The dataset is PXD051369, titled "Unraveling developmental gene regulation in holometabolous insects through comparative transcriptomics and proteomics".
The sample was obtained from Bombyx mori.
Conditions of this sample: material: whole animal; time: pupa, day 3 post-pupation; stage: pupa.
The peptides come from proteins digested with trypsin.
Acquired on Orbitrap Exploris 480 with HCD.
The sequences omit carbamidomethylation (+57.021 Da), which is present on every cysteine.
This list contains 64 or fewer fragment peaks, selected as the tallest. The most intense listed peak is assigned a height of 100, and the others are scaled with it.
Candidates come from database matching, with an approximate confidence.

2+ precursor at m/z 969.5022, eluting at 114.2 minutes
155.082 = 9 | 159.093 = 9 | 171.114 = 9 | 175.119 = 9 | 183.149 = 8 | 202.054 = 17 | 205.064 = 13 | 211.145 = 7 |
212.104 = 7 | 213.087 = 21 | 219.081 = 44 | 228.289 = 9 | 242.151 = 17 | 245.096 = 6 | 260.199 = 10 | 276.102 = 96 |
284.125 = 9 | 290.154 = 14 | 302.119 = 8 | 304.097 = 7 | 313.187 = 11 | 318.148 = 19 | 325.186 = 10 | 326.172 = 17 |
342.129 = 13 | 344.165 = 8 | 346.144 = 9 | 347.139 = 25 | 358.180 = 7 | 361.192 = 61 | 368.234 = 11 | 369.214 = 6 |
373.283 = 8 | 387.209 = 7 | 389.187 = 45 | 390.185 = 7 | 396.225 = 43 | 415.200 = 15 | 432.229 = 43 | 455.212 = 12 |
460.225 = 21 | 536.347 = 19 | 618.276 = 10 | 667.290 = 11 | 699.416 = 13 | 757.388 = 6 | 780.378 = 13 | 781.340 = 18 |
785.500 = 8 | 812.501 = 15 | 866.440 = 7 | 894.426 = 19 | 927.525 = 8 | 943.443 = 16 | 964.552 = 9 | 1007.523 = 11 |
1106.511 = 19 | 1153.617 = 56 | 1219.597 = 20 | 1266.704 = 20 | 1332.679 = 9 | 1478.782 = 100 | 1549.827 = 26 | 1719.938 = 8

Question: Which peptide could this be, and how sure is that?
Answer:
1. AM[Oxidation]GLAPDLPEDLYYLIK 99%

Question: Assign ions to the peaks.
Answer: 260.199 -> y2; 373.283 -> y3; 536.347 -> y4; 699.416 -> y5; 812.501 -> y6; 927.525 -> y7; 1153.617 -> y9; 1266.704 -> y10; 1478.782 -> y12; 1549.827 -> y13; 1719.938 -> y15; 219.081 -> b2; 276.102 -> b3; 389.187 -> b4; 460.225 -> b5; 155.082 -> b2-CH4SO; 212.104 -> b3-CH4SO; 325.186 -> b4-CH4SO; 396.225 -> b5-CH4SO; 361.192 -> a4; 432.229 -> a5; 171.114 -> int GL; 183.149 -> int LP-CO; 205.064 -> int M[Oxidation]G; 211.145 -> int LP; 213.087 -> int PD; 242.151 -> int GLA; 284.125 -> int APD; 318.148 -> int M[Oxidation]GL; 326.172 -> int PDL; 342.129 -> int PED; 781.340 -> int PEDLYY

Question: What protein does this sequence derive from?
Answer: Small ribosomal subunit protein uS15 (RpS13, Q5UAN0), residues 77 to 93.